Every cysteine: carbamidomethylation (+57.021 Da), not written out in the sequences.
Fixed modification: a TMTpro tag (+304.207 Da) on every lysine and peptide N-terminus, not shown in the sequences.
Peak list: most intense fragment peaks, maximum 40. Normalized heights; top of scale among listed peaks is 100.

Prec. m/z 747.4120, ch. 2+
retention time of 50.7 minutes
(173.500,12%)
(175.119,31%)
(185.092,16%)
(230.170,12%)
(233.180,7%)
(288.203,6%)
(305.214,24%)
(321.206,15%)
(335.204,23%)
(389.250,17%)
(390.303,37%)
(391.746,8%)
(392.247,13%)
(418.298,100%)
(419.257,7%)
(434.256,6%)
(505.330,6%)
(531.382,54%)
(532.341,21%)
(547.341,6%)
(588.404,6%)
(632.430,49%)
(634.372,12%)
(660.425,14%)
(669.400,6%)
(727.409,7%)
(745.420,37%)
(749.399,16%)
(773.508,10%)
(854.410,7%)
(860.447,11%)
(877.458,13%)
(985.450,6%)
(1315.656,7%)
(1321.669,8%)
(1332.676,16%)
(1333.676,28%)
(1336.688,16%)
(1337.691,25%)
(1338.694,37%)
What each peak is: 175.119 is y1 +R | 288.203 is y2 +L | 389.250 is y3 +T | 745.420 is y6 +QVE | 860.447 is y7 +D | 392.247 is b1 +S | 505.330 is b2 +L | 634.372 is b3 +E | 749.399 is b4 +D | 877.458 is b5 +Q | 727.409 is y6-H2O | 305.214 is tag ion
Proposed sequence: SLEDQVETLR
Confidence: 99%
PTMs: only the fixed ones
Elemental formula: C57[13C]7H109N15[15N]2O23
Calculated mass: 1492.8058 Da
Precursor error: +2.5 ppm
Cleavages seen: 8 of 9
Protein match: Glucosidase 2 subunit beta (Prkcsh, F7EM53)
Protein positions: 167-176
Protein's organism: Rattus norvegicus
Observed mass: 1492.809 Da
Order not fixed by the main ion series: V6-E7

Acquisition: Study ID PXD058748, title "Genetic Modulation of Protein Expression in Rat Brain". Biological source: Rattus norvegicus. The peptides come from proteins digested with trypsin. Fragmentation: HCD; instrument: Orbitrap Fusion.